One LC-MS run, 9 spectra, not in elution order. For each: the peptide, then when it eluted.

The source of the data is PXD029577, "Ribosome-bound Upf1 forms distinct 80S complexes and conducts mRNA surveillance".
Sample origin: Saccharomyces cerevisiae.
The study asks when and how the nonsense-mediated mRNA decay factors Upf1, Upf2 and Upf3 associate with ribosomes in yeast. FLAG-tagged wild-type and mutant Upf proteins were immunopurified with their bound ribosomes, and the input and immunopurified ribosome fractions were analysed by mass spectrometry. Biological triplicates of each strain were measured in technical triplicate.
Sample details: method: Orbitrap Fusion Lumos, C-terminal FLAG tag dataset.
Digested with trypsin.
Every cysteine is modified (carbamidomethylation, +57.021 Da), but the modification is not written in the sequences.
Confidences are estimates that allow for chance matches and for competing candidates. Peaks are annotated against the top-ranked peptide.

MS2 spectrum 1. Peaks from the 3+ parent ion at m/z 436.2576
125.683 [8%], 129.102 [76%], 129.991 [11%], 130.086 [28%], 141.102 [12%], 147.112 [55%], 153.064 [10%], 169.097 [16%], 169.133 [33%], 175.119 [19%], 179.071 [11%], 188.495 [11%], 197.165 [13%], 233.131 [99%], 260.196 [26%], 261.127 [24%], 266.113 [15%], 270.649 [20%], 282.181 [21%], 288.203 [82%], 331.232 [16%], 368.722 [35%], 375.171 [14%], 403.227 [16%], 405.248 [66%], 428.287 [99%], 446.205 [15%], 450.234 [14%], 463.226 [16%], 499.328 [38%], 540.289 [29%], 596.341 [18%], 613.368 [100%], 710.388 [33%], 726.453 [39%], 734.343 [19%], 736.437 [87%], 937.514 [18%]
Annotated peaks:
mz,ion
175.119,y1
288.203,y2
403.227,y3
540.289,y4
270.649,y4^2
710.388,y6
937.514,y8
Call: KIQNLGIHDIR
Match confidence: confident, 99%
Eluted at 24.3 min

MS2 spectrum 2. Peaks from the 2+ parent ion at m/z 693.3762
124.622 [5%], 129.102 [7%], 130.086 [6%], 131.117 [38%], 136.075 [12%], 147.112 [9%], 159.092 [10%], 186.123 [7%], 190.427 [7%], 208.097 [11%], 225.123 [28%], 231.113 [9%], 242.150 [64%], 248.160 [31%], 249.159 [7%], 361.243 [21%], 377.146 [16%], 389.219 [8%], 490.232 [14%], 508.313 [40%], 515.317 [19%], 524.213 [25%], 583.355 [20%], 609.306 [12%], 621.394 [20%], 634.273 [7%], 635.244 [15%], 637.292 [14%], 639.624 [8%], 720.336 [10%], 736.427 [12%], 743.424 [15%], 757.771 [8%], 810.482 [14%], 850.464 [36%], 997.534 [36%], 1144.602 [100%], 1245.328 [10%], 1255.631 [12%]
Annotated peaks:
mz,ion
147.112,y1
248.160,y2
361.243,y3
508.313,y4
621.394,y5
736.427,y6
850.464,y7
997.534,y8
1144.602,y9
242.150,b2
389.219,b3
129.102,y1-H2O
130.086,y1-NH3
1255.631,y10-NH3
225.123,b2-NH3
377.146,int FND
490.232,int FNDI
524.213,int FFND
Call: IQFFNDIFLTK
Match confidence: confident, 99%
Eluted at 54.3 min

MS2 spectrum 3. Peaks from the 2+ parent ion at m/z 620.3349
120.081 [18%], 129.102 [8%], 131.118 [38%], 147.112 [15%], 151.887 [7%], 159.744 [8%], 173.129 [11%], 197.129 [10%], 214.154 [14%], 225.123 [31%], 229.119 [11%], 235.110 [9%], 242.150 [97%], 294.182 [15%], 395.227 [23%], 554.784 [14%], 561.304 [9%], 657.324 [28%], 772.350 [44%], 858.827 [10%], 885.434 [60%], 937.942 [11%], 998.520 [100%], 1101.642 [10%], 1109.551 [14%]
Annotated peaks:
mz,ion
147.112,y1
294.182,y2
395.227,y3
657.324,y5
772.350,y6
885.434,y7
998.520,y8
242.150,b2
129.102,y1-H2O
1109.551,y9-NH3
554.784,y9-H2O^2
225.123,b2-NH3
214.154,a2
229.119,int LD
120.081,imm. F
Call: LQILDFDTFK
Match confidence: confident, 99%
Eluted at 51.0 min

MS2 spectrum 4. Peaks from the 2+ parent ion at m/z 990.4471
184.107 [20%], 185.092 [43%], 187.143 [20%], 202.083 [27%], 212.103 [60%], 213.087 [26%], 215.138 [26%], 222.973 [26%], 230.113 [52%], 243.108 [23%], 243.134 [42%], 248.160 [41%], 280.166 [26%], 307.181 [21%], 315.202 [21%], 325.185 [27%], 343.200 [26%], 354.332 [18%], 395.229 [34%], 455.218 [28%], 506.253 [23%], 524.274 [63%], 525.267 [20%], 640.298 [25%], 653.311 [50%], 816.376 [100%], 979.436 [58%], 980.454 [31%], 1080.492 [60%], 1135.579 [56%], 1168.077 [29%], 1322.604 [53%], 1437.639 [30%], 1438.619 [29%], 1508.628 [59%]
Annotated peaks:
mz,ion
248.160,y2
395.229,y3
524.274,y4
653.311,y5
816.376,y6
979.436,y7
1080.492,y8
1322.604,y10
1437.639,y11
1508.628,y12
230.113,b2
343.200,b3
506.253,y4-H2O
212.103,b2-H2O
213.087,b2-NH3
325.185,b3-H2O
455.218,b4-NH3
525.267,b5-H2O
640.298,b6-H2O
1438.619,b12-H2O
315.202,a3
187.143,int TL-CO
215.138,int TL
243.108,int NQ
243.134,int LE
Call: QTLEADNQTYYEEFTK
Match confidence: confident, 99%
Eluted at 37.3 min

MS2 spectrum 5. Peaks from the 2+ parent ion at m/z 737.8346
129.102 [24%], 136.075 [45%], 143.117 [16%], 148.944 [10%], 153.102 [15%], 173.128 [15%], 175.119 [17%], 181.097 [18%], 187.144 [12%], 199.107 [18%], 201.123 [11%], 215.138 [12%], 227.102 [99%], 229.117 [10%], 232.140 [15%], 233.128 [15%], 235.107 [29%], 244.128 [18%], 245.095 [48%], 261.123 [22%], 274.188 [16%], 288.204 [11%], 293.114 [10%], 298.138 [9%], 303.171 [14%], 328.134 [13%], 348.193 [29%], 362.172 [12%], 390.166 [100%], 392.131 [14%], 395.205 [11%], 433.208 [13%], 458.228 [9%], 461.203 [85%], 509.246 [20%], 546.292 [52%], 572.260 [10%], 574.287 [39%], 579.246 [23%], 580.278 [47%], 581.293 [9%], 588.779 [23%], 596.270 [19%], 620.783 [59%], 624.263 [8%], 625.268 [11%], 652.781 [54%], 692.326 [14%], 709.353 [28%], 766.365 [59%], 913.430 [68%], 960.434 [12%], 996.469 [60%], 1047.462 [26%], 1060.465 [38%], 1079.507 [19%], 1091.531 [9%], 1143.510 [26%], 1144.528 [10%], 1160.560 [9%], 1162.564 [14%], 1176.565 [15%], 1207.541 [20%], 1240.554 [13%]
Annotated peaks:
mz,ion
175.119,y1
232.140,y2
395.205,y3
509.246,y4
580.278,y5
766.365,y6
913.430,y7
1060.465,y8
652.781,y10^2
996.469,y8-CH4SO
1240.554,y10-CH4SO
620.783,y10-CH4SO^2
153.102,b2-H2O
143.117,a2
392.131,int PM(+15.99)M(+15.99)
136.075,imm. Y
Call: GIPM(+15.99)M(+15.99)FWANYGR
Match confidence: confident, 99%
Eluted at 41.5 min

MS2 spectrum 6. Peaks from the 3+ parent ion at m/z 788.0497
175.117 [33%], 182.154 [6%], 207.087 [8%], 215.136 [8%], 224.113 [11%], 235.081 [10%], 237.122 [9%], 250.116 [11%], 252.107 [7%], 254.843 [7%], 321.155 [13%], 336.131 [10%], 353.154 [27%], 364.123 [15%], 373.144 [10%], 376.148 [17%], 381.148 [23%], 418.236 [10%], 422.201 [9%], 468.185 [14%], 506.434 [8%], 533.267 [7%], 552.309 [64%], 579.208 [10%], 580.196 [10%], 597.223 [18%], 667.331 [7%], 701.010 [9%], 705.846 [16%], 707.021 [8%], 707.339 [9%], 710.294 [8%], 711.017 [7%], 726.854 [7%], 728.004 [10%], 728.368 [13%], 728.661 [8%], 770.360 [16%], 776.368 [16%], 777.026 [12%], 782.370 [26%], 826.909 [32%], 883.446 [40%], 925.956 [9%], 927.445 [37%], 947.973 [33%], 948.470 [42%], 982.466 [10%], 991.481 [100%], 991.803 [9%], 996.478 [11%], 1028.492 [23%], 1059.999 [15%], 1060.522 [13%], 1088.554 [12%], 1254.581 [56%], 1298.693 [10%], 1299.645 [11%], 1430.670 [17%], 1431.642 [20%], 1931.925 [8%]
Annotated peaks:
mz,ion
175.117,y1
552.309,y4
667.331,y5
927.445,y7
1028.492,y8
1254.581,y10
705.846,y11^2
770.360,y12^2
826.909,y13^2
883.446,y14^2
947.973,y15^2
991.481,y16^2
1059.999,y17^2
381.148,b3
468.185,b4
597.223,b5
710.294,b6
321.155,y2-NH3
422.201,y3-NH3
982.466,y16-H2O^2
364.123,b3-NH3
579.208,b5-H2O
580.196,b5-NH3
353.154,a3
782.370,prec-NH3^3
215.136,int IT
224.113,int NH-CO
252.107,int NH
376.148,int PYD
948.470,y15^2 13C
Call: (+42.01)-SNHSEILERPETPYDITYR
Match confidence: confident, 99%
Eluted at 36.3 min

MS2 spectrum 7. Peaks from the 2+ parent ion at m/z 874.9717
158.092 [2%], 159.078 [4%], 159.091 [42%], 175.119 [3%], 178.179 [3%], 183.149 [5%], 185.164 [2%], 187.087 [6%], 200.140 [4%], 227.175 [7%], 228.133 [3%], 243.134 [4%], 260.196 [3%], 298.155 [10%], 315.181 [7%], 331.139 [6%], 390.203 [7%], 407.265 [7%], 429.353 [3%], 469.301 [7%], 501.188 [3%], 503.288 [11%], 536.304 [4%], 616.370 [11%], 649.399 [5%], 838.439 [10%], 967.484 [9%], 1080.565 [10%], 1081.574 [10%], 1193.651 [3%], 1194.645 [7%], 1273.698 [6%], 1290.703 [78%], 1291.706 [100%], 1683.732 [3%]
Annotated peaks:
mz,ion
175.119,y1
838.439,y7
967.484,y8
1080.565,y9
1193.651,y10
1290.703,y11
331.139,b3
158.092,y1-NH3
227.175,int IL
243.134,int LE
315.181,int WK
159.091,imm. W
1081.574,y9 13C
1291.706,y11 13C
Call: SGWKPILESLQYTAR
Match confidence: confident, 99%
Eluted at 44.6 min

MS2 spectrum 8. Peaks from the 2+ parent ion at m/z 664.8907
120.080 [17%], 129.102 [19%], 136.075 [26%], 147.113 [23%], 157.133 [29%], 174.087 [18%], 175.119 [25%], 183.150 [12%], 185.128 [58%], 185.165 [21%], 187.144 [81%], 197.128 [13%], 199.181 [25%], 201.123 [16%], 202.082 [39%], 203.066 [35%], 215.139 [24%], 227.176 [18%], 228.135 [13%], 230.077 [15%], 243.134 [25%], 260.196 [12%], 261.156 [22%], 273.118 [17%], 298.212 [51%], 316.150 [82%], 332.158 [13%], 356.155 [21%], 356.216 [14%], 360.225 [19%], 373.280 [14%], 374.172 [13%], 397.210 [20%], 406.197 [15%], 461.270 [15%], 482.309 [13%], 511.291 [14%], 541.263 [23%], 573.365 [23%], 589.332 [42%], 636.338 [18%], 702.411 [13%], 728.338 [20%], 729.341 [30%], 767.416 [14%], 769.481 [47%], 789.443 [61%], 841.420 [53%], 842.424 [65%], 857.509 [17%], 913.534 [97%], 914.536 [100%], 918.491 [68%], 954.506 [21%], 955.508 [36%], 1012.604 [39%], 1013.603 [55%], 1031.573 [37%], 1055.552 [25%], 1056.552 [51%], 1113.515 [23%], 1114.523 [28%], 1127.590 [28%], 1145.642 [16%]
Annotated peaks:
mz,ion
147.113,y1
261.156,y2
360.225,y3
461.270,y4
589.332,y6
702.411,y7
789.443,y8
918.491,y9
1031.573,y10
185.128,b2
298.212,b3
129.102,y1-H2O
157.133,a2
356.216,int LLE
Call: LALLESLGATVNK
Match confidence: confident, 99%
Further peaks fit a co-eluting peptide: NSATILNYFER/2 at m/z 664.34, with y1 175.119, b2 202.082, b3 273.118, y5 728.338, y6 841.420, y7 954.506, y8 1055.552
Eluted at 46.4 min

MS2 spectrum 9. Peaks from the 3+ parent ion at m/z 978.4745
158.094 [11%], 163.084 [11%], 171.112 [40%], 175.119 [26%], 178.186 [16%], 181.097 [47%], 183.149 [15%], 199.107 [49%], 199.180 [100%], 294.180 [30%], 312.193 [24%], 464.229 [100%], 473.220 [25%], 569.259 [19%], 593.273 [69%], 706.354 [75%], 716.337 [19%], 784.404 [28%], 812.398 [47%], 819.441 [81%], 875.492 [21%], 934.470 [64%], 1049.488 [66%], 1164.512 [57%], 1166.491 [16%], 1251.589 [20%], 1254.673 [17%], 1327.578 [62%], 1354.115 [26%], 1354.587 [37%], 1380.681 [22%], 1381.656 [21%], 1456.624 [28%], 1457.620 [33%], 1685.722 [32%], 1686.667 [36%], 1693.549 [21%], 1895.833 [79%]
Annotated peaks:
mz,ion
175.119,y1
464.229,y4
593.273,y5
706.354,y6
819.441,y7
934.470,y8
1049.488,y9
1164.512,y10
1327.578,y11
1456.624,y12
1685.722,y14
1895.833,y16
1354.115,y23^2
158.094,y1-NH3
199.180,a2
171.112,int PT-CO
181.097,int PT-H2O
199.107,int PT
294.180,int LPT-H2O
312.193,int LPT
569.259,int PLNDE
1457.620,y12 13C
Call: LLPTLFTDHPLNDEYDDDLLEGMTR
Match confidence: fairly confident, 90%
Eluted at 55.1 min